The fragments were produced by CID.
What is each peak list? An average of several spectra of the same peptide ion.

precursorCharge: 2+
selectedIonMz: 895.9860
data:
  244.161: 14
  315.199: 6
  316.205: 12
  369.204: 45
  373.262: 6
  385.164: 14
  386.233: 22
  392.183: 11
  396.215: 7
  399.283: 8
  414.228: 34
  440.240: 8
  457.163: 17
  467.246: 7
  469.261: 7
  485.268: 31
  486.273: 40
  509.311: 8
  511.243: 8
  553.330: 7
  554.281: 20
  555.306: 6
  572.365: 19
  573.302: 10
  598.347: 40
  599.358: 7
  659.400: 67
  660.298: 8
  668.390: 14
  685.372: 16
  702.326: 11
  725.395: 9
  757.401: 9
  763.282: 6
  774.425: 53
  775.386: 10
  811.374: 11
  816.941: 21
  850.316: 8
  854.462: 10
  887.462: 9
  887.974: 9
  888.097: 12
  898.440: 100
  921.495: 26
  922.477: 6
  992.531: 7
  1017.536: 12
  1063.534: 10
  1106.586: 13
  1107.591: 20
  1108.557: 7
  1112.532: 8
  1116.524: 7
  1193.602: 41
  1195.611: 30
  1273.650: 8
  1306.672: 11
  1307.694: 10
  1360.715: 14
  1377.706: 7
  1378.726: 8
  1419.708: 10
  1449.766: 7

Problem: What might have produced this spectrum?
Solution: ASALAALSNAFN(+0.98)SSLKPK [99%]

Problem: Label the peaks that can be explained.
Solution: 244.161 = y2; 572.365 = y5; 659.400 = y6; 774.425 = y7; 921.495 = y8; 992.531 = y9; 1106.586 = y10; 1193.602 = y11; 1306.672 = y12; 1377.706 = y13; 816.941 = y16^2; 414.228 = b5; 485.268 = b6; 598.347 = b7; 685.372 = b8; 1017.536 = b11; 1419.708 = b15; 757.401 = y7-17; 1360.715 = y13-17; 396.215 = b5-18; 467.246 = b6-18; 386.233 = a5; 887.462 = precursor-17^2; 599.358 = b7 M+1; 887.974 = precursor-17^2 M+1; 1307.694 = y12 M+1; 1378.726 = y13 M+1

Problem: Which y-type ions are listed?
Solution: y2, y5, y6, y7, y8, y9, y10, y11, y12, y13 and y16.

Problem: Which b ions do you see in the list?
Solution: b5, b6, b7, b8, b11 and b15.

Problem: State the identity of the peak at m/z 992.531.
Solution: The ion y9 gives the peak at m/z 992.531; it corresponds to the last 9 residues (AFNSSLKPK), charge 1+.